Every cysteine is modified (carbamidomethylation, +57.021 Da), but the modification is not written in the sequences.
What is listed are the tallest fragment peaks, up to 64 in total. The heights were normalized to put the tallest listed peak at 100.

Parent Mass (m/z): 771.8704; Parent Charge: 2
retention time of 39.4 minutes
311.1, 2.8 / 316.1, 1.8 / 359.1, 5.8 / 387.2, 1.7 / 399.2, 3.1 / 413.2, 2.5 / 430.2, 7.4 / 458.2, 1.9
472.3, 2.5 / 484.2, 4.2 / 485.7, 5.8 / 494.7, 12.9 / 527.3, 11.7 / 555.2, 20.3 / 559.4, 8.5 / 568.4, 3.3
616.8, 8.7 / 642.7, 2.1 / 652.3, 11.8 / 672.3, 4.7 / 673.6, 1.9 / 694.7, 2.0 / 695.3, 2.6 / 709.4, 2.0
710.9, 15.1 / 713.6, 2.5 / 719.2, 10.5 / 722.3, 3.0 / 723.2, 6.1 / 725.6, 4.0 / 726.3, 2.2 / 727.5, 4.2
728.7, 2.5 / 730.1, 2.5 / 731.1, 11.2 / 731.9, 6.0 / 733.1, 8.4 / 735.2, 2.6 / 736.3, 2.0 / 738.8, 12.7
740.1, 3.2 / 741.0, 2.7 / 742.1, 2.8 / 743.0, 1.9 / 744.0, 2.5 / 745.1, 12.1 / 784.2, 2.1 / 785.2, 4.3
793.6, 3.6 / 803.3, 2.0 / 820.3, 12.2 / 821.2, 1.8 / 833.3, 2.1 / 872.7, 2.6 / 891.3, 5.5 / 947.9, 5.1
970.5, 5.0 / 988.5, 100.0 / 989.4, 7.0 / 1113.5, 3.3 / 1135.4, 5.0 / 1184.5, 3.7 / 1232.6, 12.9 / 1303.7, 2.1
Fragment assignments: {"988.5": "y9", "555.2": "b5", "1232.6": "y11", "494.7": "y9^2", "820.3": "y7", "652.3": "b6", "527.3": "a5", "719.2": "y6", "616.8": "y11^2", "559.4": "y10-H2O^2 or y5", "430.2": "y4", "989.4": "y9 M+1", "359.1": "y3", "891.3": "y8", "970.5": "y9-H2O", "1135.4": "y10", "1184.5": "b11", "1113.5": "b10", "311.1": "b3", "695.3": "a7", "413.2": "y4-NH3", "1303.7": "y12", "803.3": "y7-NH3", "821.2": "y7 M+1"}
Leading candidate: (-17.03)-QKAPFPATCEAPSR - 99%
Mods: cyclisation to pyroglutamate on the N-terminus; Elemental formula: C67H103N19O21S; Monoisotopic mass: 1541.7297 Da; Mass error: -2.2 ppm; Cleavages seen: 9 of 13; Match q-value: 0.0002; Precursor neutral mass: 1541.726 Da; Residues the ladder does not order: Q1-K2, C9-E10, P12-R14

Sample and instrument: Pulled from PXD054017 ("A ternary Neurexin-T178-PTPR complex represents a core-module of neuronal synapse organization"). Organisms in this study: Mus musculus and Rattus norvegicus. Experimental condition: material: brain membrane fraction; treatment: affinity purification with anti-NRX1A; method: Orbitrap Elite, CID top10. Cleaved with trypsin. Which fragmentation method? CID. Expect fragment mass errors of up to 0.5 m/z.